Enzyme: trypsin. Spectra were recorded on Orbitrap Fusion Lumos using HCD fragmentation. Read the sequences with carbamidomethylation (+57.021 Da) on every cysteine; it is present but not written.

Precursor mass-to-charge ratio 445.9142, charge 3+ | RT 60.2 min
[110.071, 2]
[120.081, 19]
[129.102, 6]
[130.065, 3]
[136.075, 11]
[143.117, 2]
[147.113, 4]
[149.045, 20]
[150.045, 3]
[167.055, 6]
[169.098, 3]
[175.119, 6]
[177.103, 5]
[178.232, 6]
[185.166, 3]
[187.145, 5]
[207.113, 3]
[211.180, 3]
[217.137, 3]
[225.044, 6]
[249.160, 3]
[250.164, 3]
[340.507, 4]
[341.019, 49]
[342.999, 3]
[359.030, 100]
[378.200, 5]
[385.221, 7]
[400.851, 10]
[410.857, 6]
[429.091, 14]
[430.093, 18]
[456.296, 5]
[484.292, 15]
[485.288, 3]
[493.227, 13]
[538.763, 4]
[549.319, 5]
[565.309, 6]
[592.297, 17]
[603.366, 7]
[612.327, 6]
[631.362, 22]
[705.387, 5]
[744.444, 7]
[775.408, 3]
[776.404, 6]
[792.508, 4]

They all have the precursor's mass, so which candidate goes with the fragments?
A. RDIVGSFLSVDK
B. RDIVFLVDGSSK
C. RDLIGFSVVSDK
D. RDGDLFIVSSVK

RDIVFLVDGSSK, labeled B.

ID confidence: very high, 99%
Peaks accounted for: 120.081: imm. F, 129.102: y1-H2O, 147.113: y1, 378.200: y4, 385.221: b3, 456.296: a4, 484.292: b4, 493.227: y5, 592.297: y6, 603.366: a5, 631.362: b5, 705.387: y7, 744.444: b6